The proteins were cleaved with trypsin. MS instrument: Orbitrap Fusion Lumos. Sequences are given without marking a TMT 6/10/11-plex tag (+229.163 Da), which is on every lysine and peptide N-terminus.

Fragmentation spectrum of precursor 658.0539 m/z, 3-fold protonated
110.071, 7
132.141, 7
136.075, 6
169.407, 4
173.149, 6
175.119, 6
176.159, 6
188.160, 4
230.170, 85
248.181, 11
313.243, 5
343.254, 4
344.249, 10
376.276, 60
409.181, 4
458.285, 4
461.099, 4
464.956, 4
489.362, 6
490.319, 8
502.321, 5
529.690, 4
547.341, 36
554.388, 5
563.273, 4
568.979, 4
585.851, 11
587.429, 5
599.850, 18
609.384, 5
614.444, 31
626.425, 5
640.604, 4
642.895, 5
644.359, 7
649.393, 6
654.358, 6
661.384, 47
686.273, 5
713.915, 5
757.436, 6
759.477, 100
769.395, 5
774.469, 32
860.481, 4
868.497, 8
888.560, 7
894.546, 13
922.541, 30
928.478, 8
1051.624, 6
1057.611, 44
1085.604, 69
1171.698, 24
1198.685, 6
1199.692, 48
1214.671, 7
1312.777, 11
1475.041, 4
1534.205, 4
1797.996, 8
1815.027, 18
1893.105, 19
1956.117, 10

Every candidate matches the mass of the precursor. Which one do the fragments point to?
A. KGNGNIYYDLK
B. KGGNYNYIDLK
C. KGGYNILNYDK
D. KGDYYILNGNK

Answer: D (KGDYYILNGNK). Matched b and y fragment ions: 4 for A, 3 for B, 3 for C and 11 for D.

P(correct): 99%
Fragment assignments: y1 (376.276) | y2 (490.319) | y3 (547.341) | y4 (661.384) | y5 (774.469) | b1 (587.429) | b3 (759.477) | b4 (922.541) | b5 (1085.604) | b6 (1198.685) | b6^2 (599.850) | y4-17 (644.359) | y5-17 (757.436) | a4 (894.546) | a5 (1057.611) | Y immonium (136.075) | intact tag (230.170)